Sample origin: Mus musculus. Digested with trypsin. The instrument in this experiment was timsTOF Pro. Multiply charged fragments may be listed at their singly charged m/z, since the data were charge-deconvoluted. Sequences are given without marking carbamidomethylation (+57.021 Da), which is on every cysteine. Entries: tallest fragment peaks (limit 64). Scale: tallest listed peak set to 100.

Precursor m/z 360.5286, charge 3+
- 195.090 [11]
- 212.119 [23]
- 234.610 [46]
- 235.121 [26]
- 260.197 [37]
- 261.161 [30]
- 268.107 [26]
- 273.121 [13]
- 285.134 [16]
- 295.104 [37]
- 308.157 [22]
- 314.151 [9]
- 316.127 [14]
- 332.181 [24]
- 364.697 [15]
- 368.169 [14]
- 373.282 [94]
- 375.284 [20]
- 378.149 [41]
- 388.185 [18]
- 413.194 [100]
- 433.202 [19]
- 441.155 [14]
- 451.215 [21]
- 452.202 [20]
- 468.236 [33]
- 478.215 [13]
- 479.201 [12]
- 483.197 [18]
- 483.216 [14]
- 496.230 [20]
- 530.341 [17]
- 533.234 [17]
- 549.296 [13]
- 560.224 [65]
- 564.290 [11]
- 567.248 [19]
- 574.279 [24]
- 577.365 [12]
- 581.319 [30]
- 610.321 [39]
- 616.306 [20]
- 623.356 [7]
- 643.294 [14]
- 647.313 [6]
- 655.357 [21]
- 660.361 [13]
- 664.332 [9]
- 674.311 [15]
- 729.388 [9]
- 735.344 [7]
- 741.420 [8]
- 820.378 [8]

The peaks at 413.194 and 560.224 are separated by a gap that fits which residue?
The residue mass of methionine (M) with oxidation is 147.035, which matches the gap of 147.030.

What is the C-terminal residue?
K, that is, lysine.

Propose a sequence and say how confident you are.
FHQM[+15.9949]FLLK
ID confidence: fairly confident
Also possible: none

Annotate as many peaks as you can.
y2+ +LK 260.197
y3+ +L 373.282
b2+ +FH 285.134
b3+ +Q 413.194
b4+ +M[+15.9949] 560.224
b6+ +FL 820.378
b4-CH4SO+ 496.230
b5-CH4SO+ 643.294

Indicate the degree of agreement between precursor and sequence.
The calculated m/z is 360.5284, so the error is +0.6 ppm.

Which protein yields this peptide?
Nuclear transport factor 2 (Nutf2, P61971), residues 99 to 106; the same sequence is also encoded elsewhere (other genes: 1).

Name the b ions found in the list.
b2, b3, b4 and b6.

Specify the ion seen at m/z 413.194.
The peak at m/z 413.194 is the ion b3+, which here means the first 3 residues (FHQ), charge 1+.